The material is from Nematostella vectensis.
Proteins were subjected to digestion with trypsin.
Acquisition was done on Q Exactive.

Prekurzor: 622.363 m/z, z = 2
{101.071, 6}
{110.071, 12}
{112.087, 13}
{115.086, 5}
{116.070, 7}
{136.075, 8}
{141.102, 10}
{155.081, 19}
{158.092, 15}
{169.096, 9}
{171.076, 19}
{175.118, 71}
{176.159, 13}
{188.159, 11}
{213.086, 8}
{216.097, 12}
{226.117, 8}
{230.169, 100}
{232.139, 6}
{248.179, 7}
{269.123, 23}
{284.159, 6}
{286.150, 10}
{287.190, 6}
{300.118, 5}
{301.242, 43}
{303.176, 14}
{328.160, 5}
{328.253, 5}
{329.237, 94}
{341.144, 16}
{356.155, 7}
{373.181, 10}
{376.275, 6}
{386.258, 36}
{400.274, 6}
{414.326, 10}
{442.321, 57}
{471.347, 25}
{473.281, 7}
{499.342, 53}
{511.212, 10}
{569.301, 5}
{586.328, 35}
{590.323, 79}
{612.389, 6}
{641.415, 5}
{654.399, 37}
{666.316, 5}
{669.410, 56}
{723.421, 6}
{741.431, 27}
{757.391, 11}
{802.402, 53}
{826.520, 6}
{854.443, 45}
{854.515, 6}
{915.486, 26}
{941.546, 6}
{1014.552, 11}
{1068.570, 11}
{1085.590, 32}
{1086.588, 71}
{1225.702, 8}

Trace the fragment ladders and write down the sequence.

A precursor at m/z 622.363 with charge 2+ means a neutral mass of 1242.711 Da.

y series, C-terminal residue first, counted from water plus a proton (19.018):
y1 175.118: +156.100 = R
y2 303.176: +128.058 = Q
y 590.323: +287.147 = a gap that fits M + R (order open)
y 802.402: +212.079 = a gap that fits D + P (order open)
y 915.486: +113.084 = L/I
From the end of the y ladder to the whole peptide (MH+): 328.23 = V with the terminal +229.16

b ions, from the N-terminus, starting at a proton (1.007):
b1 329.237: +328.230 = V with the terminal +229.16
b2 442.321: +113.084 = L/I
b4 654.399: +212.078 = a gap that fits D + P (order open)
b5 741.431: +87.032 = S
b6 854.515: +113.084 = L/I
b7 941.546: +87.031 = S
From: last b ion; to: whole peptide (MH+ - H2O); difference: 284.16 = a gap that fits Q + R (order open)

These singly charged ions give only part of the sequence: (tmt)-VL[212.078]SLSQR. L is written for L/I.

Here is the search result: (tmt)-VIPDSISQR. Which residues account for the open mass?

- PD: calculated 212.080, observed 212.078
The peptide's calculated mass is 1242.713 Da.

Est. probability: 0.99
Fragment matches: 175.118 y(1) | 303.176 y(2) | 590.323 y(5) | 802.402 y(7) | 915.486 y(8) | 329.237 b(1) | 442.321 b(2) | 654.399 b(4) | 741.431 b(5) | 854.515 b(6) | 941.546 b(7) | 158.092 y(1)-NH3 | 286.150 y(2)-NH3 | 373.181 y(3)-NH3 | 723.421 b(5)-H2O | 301.242 a(1) | 414.326 a(2) | 826.520 a(6) | 213.086 int(PD) | 216.097 int(SQ) | 300.118 int(PDS) | 101.071 immonium Q | 112.087 immonium R-NH3 | 230.169 tag ion